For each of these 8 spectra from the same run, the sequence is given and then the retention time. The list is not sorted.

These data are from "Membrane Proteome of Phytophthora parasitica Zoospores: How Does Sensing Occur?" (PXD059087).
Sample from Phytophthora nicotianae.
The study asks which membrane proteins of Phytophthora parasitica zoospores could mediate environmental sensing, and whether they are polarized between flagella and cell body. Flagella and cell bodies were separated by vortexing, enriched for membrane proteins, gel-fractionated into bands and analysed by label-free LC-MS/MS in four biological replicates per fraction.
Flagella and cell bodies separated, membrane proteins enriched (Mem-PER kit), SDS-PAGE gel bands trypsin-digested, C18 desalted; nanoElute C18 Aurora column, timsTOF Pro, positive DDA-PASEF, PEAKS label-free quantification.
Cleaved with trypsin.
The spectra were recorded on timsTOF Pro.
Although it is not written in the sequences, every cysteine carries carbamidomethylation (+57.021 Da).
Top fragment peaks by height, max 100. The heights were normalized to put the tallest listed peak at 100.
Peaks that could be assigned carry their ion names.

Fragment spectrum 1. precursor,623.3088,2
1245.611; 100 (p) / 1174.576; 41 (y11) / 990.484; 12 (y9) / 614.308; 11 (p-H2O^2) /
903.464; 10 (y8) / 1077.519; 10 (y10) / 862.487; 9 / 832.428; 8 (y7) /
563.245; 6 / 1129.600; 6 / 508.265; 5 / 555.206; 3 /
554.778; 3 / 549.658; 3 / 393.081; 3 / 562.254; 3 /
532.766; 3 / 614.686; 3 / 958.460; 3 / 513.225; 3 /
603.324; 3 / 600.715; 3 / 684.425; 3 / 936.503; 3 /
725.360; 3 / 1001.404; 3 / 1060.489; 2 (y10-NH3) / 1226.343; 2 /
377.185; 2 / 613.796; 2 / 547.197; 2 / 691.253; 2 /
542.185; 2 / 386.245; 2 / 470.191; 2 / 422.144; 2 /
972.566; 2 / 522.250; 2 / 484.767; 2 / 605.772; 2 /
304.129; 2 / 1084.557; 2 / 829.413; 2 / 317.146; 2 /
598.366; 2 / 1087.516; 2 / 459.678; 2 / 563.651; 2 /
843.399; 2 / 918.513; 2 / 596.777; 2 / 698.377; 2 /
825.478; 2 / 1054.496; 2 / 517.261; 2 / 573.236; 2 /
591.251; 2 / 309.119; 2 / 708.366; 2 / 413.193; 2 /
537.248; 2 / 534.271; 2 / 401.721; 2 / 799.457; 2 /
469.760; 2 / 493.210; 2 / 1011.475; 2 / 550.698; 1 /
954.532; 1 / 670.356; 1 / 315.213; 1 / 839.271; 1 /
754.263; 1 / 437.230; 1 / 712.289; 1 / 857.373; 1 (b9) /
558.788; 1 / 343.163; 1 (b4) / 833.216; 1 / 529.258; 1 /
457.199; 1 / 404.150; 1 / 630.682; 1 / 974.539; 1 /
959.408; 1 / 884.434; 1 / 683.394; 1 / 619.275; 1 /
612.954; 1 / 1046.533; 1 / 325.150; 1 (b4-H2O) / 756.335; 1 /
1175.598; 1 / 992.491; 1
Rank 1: APSSANEAETIR [99%]
tR = 5.1 min

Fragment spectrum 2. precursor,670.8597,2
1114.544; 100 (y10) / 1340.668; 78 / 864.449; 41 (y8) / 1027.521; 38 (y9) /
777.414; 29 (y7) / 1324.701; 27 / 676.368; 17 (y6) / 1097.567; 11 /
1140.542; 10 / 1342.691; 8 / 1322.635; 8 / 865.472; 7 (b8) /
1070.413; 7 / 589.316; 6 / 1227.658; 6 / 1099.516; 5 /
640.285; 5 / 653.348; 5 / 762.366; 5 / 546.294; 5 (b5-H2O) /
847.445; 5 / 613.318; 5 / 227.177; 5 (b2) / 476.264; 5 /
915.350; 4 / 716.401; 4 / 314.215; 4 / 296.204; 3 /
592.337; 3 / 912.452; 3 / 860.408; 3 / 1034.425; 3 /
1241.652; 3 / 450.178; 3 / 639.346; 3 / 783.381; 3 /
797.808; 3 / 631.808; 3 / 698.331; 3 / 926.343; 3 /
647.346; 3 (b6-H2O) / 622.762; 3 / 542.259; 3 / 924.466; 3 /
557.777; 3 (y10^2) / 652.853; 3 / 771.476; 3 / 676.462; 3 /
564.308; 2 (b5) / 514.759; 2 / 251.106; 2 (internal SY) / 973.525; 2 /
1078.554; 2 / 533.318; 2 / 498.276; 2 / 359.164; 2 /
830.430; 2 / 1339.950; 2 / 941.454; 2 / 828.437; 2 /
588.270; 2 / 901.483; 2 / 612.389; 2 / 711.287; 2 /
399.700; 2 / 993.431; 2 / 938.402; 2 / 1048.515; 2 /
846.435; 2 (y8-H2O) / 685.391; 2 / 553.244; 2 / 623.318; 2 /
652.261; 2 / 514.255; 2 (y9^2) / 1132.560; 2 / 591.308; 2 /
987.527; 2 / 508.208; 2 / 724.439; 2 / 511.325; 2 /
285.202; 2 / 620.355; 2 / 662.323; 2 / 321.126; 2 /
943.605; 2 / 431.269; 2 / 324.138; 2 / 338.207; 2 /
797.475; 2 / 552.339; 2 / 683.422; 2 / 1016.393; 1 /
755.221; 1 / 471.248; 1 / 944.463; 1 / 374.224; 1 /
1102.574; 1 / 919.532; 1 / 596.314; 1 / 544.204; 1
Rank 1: LLSYSTSITAER [99%]
tR = 22.8 min

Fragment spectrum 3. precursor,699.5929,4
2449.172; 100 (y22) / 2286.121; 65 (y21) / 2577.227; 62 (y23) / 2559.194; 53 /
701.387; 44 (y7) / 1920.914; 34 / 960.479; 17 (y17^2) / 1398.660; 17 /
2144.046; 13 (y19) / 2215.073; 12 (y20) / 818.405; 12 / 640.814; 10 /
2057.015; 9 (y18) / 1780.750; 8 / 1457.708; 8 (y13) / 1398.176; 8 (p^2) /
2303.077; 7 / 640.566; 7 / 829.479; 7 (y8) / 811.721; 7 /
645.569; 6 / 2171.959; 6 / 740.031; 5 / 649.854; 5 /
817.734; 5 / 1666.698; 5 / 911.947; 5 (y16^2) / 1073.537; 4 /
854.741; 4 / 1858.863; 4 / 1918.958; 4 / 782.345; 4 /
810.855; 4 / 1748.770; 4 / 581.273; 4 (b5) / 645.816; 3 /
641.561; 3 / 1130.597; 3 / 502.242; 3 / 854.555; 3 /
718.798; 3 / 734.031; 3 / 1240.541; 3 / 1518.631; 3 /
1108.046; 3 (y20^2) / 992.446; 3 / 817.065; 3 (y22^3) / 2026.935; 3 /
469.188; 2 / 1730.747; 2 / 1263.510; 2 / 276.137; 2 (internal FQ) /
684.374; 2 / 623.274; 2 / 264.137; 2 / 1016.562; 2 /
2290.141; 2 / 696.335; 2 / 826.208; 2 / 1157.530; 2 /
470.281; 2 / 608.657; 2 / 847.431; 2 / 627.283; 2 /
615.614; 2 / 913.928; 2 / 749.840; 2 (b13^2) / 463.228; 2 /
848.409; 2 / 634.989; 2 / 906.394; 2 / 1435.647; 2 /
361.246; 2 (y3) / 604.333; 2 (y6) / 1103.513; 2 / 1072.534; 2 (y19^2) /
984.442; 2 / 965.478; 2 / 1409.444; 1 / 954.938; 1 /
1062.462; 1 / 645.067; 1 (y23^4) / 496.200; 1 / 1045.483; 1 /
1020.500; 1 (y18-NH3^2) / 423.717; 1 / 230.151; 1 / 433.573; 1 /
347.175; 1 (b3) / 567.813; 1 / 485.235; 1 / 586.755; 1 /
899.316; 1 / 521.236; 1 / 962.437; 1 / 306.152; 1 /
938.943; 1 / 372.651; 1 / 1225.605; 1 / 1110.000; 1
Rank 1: AFQYAASHPHEVCPANWKPGGETIK [98%]
tR = 19.5 min

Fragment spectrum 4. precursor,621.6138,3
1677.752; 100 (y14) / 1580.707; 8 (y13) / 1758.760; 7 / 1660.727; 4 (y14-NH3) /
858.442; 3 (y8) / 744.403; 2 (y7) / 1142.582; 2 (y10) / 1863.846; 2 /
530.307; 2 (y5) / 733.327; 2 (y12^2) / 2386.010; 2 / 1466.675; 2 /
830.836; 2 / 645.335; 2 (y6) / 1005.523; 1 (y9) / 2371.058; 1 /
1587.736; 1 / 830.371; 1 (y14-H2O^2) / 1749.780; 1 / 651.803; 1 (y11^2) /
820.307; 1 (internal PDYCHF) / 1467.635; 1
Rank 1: NAPDYCHFNVDNAIGR [99%]
tR = 24.0 min

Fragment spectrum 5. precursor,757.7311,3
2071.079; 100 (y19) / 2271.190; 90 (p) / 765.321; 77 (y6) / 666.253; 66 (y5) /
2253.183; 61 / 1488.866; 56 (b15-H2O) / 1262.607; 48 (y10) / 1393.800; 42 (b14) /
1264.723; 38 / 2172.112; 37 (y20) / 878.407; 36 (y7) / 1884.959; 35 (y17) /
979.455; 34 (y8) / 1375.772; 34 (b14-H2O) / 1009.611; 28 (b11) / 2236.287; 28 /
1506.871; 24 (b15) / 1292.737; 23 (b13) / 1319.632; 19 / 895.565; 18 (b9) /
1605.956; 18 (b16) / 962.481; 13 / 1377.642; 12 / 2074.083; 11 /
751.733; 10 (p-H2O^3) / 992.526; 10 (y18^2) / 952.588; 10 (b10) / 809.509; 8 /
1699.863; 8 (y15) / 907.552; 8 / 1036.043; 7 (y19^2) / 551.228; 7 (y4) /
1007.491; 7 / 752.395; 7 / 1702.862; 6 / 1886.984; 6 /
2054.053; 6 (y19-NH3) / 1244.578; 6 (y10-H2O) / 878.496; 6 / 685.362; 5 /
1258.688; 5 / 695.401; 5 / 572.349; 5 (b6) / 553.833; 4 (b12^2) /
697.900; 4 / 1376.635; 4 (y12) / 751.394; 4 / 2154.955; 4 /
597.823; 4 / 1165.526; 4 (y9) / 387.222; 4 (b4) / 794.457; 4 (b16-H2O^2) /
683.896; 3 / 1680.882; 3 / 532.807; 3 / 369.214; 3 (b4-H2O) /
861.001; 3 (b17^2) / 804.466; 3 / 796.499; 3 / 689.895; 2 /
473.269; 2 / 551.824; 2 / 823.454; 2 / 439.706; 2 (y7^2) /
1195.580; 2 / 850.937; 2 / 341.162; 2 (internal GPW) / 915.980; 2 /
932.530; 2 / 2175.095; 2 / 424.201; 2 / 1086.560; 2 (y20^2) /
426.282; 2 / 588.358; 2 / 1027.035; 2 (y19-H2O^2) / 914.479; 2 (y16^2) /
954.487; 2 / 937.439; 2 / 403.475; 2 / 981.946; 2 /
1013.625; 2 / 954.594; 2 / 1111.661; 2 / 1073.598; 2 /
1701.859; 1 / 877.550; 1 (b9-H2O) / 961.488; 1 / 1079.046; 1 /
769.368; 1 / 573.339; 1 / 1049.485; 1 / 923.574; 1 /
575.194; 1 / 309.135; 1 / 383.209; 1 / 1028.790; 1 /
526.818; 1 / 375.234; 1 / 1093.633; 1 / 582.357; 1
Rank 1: VTSVGKPLLGGPWTLVDCDTR [99%]
tR = 33.6 min

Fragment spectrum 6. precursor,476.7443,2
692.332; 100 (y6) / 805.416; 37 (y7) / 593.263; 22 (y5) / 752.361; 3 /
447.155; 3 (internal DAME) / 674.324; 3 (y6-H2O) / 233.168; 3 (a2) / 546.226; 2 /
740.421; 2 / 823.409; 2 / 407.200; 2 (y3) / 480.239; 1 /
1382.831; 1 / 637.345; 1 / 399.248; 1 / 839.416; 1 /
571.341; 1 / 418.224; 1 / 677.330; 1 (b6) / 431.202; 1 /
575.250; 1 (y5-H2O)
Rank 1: FLVDAMEK [99%]
tR = 24.9 min

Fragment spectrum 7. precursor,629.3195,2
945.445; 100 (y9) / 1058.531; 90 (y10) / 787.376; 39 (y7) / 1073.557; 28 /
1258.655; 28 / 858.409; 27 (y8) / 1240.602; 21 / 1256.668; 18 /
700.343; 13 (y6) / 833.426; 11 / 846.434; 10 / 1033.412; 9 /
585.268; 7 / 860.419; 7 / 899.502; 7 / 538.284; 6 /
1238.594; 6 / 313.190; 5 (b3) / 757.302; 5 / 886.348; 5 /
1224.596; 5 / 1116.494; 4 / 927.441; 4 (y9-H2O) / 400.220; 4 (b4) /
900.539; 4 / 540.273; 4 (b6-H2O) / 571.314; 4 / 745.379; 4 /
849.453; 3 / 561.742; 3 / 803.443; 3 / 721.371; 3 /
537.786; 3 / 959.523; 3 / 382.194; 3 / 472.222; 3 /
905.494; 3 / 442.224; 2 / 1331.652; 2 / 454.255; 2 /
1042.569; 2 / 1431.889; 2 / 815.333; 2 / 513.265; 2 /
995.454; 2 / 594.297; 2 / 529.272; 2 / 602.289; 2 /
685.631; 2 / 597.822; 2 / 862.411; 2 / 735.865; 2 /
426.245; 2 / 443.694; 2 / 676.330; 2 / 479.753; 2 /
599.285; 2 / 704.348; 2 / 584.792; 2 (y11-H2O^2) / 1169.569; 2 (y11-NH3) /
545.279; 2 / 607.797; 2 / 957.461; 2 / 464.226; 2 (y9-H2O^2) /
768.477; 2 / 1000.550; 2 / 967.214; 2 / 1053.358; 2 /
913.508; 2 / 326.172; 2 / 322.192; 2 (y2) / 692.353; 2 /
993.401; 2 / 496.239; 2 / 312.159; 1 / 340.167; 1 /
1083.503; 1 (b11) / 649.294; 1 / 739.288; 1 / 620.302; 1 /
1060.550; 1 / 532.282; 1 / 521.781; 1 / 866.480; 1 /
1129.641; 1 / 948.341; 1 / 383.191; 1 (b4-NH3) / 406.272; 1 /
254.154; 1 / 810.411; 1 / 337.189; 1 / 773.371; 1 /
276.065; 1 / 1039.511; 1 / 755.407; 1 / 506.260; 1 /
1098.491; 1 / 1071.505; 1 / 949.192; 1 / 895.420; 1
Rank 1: AQISASYSGAFR [99%]
tR = 19.0 min

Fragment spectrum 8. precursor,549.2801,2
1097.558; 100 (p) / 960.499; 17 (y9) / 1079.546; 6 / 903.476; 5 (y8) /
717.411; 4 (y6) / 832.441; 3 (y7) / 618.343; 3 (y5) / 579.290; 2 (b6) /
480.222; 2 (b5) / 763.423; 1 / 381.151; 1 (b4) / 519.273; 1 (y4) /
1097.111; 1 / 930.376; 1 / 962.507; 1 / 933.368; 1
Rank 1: HGADVVLACR [99%]
tR = 10.2 min